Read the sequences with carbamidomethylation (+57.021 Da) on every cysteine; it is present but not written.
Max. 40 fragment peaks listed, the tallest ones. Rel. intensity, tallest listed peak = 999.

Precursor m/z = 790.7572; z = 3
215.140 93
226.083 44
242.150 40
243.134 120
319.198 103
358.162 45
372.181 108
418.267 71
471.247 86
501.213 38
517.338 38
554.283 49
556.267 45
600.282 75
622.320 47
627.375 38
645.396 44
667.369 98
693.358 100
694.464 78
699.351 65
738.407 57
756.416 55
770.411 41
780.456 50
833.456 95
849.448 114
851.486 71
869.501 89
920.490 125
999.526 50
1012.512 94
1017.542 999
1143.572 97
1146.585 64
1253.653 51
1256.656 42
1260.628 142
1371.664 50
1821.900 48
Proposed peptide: IEEVLTLALQNEPSGMQVVTAK (prob. 0.98)
Elemental formula: C103H176N26O35S
Matched intensity: 72%
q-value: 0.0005
Protein: Lon protease (lon, A0A7H8UKE8)
Protein positions: 763-784
Protein's organism: Enterobacter cloacae
Neutral mass: 2369.250 Da
Residues the ladder does not order: I1-E2, L5-A8, L9-Q10, G15-M16, T20-K22
Ion assignments: a(2) (215.140), internal LQ (242.150), b(2) (243.134), y(3) (319.198), internal EEV (358.162), b(3) (372.181), y(4) (418.267), b(4) (471.247), internal PSGMQ (501.213), y(5) (517.338), internal PSGMQV (600.282), y(6) (645.396), b(6)-H2O (667.369), b(7)-H2O (780.456), y(8) (833.456), b(8)-H2O (851.486), b(8) (869.501), y(9) (920.490), y(10)-H2O (999.526), y(10) (1017.542), y(11) (1146.585), y(12) (1260.628), y(13)-NH3 (1371.664)

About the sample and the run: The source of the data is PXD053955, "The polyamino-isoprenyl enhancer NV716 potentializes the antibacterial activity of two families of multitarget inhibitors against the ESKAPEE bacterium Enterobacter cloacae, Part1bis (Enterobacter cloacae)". organism=Enterobacter cloacae. Conditions of this sample: strain: ATCC 23355; material: cell lysate; extract: streptavidin enrichment of click-labelled proteins. Proteins were cut into peptides with trypsin. Measurements were performed with Q Exactive Plus as the instrument. Charge deconvolution was applied to those fragments whose charge was readable.